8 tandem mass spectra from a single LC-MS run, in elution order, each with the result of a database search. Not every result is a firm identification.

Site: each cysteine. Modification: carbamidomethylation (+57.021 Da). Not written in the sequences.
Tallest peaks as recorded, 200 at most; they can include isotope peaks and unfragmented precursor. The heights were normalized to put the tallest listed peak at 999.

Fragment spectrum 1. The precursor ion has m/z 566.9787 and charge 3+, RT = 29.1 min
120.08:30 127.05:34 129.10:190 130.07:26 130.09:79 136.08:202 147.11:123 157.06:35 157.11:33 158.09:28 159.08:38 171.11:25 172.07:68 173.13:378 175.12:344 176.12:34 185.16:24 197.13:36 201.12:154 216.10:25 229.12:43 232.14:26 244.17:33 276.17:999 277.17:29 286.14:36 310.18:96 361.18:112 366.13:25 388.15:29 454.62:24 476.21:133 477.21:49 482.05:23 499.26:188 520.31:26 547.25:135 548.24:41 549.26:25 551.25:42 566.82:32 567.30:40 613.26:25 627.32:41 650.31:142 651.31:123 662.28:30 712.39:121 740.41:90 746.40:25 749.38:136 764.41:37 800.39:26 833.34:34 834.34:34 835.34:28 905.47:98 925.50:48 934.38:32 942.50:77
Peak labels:
| m/z | ion |
|---|---|
| 157.11 | y1-H2O |
| 158.09 | y1-NH3 |
| 175.12 | y1 |
| 176.12 | y1 M+1 |
| 276.17 | y2 |
| 277.17 | y2 M+1 |
| 499.26 | b4 |
| 627.32 | b6 |
| 712.39 | b13 2+ |
| 740.41 | b7 |
| 942.50 | y8-NH3 |
Top candidate: RLNDAGIPTTLRDTR
Estimated confidence: 90%
Could also be: none close
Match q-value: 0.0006
Apparently also in the isolation window: KGSYDVLTGNDADADR [z=3] - y3 361.18, y4 476.21, y5 547.25, b5 551.25, b6 650.31, y6 662.28, y8 833.34, y9 934.38

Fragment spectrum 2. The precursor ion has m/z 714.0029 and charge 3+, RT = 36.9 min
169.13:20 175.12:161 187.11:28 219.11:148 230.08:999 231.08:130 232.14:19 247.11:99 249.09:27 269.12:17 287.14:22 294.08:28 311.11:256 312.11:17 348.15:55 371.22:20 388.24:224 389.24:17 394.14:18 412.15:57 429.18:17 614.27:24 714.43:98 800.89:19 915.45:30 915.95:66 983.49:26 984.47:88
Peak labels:
| m/z | ion |
|---|---|
| 175.12 | y1 |
| 247.11 | b2-CH4SO |
| 269.12 | TQG-H2O internal |
| 287.14 | TQG internal |
| 311.11 | b2 |
| 312.11 | b2 M+1 |
| 348.15 | b3-CH4SO |
| 371.22 | y3-NH3 |
| 388.24 | y3 |
| 389.24 | y3 M+1 |
| 394.14 | b3-H2O |
| 412.15 | b3 |
| 800.89 | y15 2+ |
| 915.45 | y17 2+ |
| 983.49 | y9-H2O |
| 984.47 | y9-NH3 |
Top candidate: YM(+15.99)TQGIDVSQPVCAADGRR
Estimated confidence: 90%
Could also be: none close
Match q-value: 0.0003

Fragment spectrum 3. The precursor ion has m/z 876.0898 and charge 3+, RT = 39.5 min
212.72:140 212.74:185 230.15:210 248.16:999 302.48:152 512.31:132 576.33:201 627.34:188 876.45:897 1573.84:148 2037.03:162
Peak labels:
| m/z | ion |
|---|---|
| 230.15 | y2-H2O |
| 248.16 | y2 |
| 576.33 | y6 |
| 627.34 | b5 |
Top candidate: IELRDERESSAYEVEEDGATVTK
Estimated confidence: 60%
Could also be: none close

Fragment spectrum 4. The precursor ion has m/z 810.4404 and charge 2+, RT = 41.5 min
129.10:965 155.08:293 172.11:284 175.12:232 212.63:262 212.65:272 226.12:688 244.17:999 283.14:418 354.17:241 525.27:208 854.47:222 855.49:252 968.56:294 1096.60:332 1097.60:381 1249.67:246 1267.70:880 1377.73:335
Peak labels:
| m/z | ion |
|---|---|
| 129.10 | y1-H2O |
| 155.08 | PG internal |
| 226.12 | b3 |
| 244.17 | y2 |
| 283.14 | b4 |
| 354.17 | b5 |
| 525.27 | PGAGLE internal |
| 854.47 | y7 |
| 1096.60 | y9 |
| 1097.60 | y9 M+1 |
| 1249.67 | y11-NH3 |
| 1377.73 | y13-NH3 |
Top candidate: GAPGAGLELVERPEPK
Estimated confidence: 90%
Could also be: none close
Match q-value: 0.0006

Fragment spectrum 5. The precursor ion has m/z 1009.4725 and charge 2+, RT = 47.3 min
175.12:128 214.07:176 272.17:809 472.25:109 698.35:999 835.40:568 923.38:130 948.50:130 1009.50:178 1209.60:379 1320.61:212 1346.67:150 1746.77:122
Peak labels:
| m/z | ion |
|---|---|
| 175.12 | y1 |
| 272.17 | y2 |
| 472.25 | y4 |
| 698.35 | y6 |
| 835.40 | y7 |
| 923.38 | b9 |
| 948.50 | y8 |
| 1209.60 | y10 |
| 1320.61 | b12 |
| 1346.67 | y11 |
| 1746.77 | b16 |
Top candidate: DGLAADEHNFLHPEAEPR
Estimated confidence: 99%
Could also be: none close
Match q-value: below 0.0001

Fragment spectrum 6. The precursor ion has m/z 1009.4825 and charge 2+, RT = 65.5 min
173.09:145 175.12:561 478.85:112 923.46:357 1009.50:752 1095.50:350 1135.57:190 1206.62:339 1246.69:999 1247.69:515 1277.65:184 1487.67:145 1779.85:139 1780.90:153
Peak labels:
| m/z | ion |
|---|---|
| 175.12 | y1 |
| 923.46 | y8 |
| 1095.50 | b10 |
| 1487.67 | b14 |
Top candidate: (-17.03)-QAVDARNELDSAAYQVER
Estimated confidence: 60%
Could also be: none close

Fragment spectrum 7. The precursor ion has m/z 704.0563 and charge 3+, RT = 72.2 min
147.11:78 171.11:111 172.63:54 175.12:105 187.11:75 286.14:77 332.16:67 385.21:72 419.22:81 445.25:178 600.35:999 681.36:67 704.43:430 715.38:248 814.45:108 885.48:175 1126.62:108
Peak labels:
| m/z | ion |
|---|---|
| 171.11 | GL internal |
| 175.12 | y1 |
| 286.14 | GLD internal |
| 385.21 | b4 |
| 600.35 | y6 |
| 681.36 | b8-H2O |
| 715.38 | y7 |
| 814.45 | y8 |
| 885.48 | y9 |
| 1126.62 | b12 |
Top candidate: VGLDVGGTKIDAVAVDPSGAIR
Estimated confidence: 90%
Could also be: none close
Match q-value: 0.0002

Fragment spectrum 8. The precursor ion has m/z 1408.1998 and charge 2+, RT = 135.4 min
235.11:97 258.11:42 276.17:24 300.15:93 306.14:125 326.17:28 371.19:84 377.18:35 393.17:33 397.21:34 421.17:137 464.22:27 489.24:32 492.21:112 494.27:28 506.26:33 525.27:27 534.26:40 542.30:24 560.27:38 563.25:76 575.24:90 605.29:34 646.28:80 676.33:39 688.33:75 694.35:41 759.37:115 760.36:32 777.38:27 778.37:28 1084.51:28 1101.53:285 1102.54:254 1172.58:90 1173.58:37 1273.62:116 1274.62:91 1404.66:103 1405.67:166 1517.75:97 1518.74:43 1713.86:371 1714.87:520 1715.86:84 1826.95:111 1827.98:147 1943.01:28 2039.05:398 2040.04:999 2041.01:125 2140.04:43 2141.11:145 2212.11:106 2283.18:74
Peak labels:
| m/z | ion |
|---|---|
| 235.11 | AY internal |
| 258.11 | ADA internal |
| 276.17 | y2 |
| 300.15 | b3 |
| 306.14 | AYA internal |
| 326.17 | PDL internal |
| 371.19 | b4 |
| 377.18 | AYAA internal |
| 421.17 | ADAY internal |
| 494.27 | y4 |
| 506.26 | a5 |
| 534.26 | b5 |
| 542.30 | PVLMT internal |
| 605.29 | b6 |
| 676.33 | b7 |
| 694.35 | y6 |
| 759.37 | y13 2+ |
| 777.38 | b8 |
| 1101.53 | y9 |
| 1102.54 | y9 M+1 |
| 1172.58 | y10 |
| 1173.58 | y10 M+1 |
| 1273.62 | y11 |
| 1274.62 | y11 M+1 |
| 1404.66 | y12 |
| 1405.67 | y12 M+1 |
| 1517.75 | y13 |
| 1518.74 | y13 M+1 |
| 1713.86 | y15 |
| 1714.87 | b17 |
| 1826.95 | y16 |
| 2039.05 | y18 |
Top candidate: IADAYAATPDLPVLMTAPYFAEAFTR
Estimated confidence: 99%
Could also be: none close
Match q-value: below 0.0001

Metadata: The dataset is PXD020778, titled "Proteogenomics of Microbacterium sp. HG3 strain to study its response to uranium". Sample species: Microbacterium sp. Sample conditions: strain: HG3. The digestion used trypsin. Measured on Q Exactive HF.